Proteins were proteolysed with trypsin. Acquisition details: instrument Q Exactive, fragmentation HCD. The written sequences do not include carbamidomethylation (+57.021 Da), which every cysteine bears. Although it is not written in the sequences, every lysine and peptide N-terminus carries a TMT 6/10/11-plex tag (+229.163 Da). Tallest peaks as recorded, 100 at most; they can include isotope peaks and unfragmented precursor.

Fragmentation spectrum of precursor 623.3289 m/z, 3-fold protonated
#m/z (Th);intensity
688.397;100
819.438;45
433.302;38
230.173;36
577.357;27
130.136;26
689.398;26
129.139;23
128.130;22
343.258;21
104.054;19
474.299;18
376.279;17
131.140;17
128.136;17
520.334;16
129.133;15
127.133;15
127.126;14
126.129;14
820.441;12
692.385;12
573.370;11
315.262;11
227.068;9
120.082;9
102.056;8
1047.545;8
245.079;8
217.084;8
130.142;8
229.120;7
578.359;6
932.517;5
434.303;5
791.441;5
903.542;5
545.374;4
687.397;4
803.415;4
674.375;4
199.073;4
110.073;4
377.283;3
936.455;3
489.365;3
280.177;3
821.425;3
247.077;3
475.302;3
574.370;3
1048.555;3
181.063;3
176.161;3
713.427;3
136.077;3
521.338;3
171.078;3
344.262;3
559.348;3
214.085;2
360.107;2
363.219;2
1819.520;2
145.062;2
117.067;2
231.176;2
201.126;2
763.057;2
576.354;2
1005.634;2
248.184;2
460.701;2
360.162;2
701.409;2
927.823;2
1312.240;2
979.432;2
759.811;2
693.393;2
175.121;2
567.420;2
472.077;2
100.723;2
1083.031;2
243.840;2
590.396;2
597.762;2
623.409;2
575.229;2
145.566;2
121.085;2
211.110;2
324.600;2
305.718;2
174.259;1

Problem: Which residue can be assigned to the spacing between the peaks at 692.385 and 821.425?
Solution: The two peaks differ by 129.040; this matches glutamate (E), residue mass 129.043.

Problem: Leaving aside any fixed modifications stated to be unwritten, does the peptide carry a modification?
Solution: No, nothing to report.

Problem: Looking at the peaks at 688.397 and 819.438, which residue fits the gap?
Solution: The spacing of 131.041 matches methionine (M), whose residue mass is 131.040.

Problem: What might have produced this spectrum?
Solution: IMVDMLDEDGSGK (99%)

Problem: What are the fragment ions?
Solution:
- E immonium, 102.056
- M immonium, 104.054
- int. GS-CO, 117.067
- reporter ion, 126.129
- reporter ion, 127.126
- reporter ion, 127.133
- reporter ion, 128.130
- reporter ion, 128.136
- reporter ion, 129.133
- reporter ion, 129.139
- reporter ion, 130.136
- reporter ion, 130.142
- reporter ion, 131.140
- int. GS, 145.062
- int. LD-CO, 201.126
- int. DE-CO, 217.084
- int. DE-H2O, 227.068
- int. LD, 229.120
- whole tag, 230.173
- whole tag M+1, 231.176
- int. DE, 245.079
- int. DM, 247.077
- y4-H2O++, 280.177
- a1, 315.262
- b1, 343.258
- b1 M+1, 344.262
- int. DED, 360.107
- int. DML, 360.162
- y1, 376.279
- y1 M+1, 377.283
- y2, 433.302
- y2 M+1, 434.303
- b2, 474.299
- b2 M+1, 475.302
- y3, 520.334
- y3 M+1, 521.338
- a3, 545.374
- y4-H2O, 559.348
- b3, 573.370
- b3 M+1, 574.370
- y4, 577.357
- y4 M+1, 578.359
- y5-H2O, 674.375
- b4, 688.397
- b4 M+1, 689.398
- y5, 692.385
- y5 M+1, 693.393
- a5, 791.441
- y6-H2O, 803.415
- b5, 819.438
- b5 M+1, 820.441
- y6, 821.425
- b6, 932.517
- y7, 936.455
- b7, 1047.545
- b7 M+1, 1048.555